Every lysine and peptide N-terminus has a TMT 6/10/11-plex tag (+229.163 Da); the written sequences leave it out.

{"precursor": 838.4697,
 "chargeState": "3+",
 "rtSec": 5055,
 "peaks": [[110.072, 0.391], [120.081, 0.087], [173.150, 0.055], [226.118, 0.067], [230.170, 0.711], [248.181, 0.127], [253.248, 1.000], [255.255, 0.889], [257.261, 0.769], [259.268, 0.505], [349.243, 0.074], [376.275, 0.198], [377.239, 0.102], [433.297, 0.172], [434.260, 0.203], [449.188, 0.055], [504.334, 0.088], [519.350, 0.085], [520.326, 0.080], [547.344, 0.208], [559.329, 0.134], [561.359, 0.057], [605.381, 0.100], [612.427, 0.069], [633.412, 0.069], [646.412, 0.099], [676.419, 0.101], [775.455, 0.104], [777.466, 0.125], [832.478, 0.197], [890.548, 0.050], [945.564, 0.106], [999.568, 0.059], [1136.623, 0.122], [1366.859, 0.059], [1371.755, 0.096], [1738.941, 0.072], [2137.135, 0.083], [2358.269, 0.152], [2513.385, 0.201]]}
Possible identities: unassigned

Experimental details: Taxonomy: Lathyrus oleraceus subsp. oleraceus. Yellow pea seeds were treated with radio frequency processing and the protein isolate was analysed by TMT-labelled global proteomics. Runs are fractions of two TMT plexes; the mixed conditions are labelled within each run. Experimental condition: material: seed protein isolate. Protein digestion was performed with trypsin. MS instrument: Q Exactive.